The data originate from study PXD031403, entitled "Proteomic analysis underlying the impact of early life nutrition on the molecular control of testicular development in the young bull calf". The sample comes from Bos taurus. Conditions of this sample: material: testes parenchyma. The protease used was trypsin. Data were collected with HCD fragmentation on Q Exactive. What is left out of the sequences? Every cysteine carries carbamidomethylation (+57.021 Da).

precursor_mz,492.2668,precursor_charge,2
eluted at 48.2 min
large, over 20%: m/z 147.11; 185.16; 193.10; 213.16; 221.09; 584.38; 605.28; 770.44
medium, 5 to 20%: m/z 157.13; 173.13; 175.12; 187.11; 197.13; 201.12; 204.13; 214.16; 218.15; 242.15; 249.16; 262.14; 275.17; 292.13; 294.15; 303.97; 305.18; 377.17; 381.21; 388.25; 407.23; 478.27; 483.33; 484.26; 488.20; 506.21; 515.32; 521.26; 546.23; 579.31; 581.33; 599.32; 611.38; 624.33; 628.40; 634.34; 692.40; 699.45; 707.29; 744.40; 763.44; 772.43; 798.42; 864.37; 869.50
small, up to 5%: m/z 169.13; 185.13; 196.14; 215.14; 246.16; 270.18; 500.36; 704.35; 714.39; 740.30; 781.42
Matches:
1) GYALTAIM[+15.9949]K - 80%
2) GYALTALM[+15.9949]K - 20%
The sequence fits with Ile and with Leu.
Observed mass: 982.519 Da
Marked peaks, assuming the first: 147.11 -> y1, 193.10 -> a2, 221.09 -> b2, 292.13 -> b3, 294.15 -> y2, 407.23 -> y3, 478.27 -> y4, 515.32 -> y5-CH4SO, 579.31 -> y5, 692.40 -> y6, 763.44 -> y7
Looks chimeric with: KLQIQCVVEDDK, charge 3, m/z 492.26; its peaks: 262.14 -> y2, 377.17 -> y3, 483.33 -> b4, 506.21 -> y4, 605.28 -> y5, 611.38 -> b5, 704.35 -> y6, 864.37 -> y7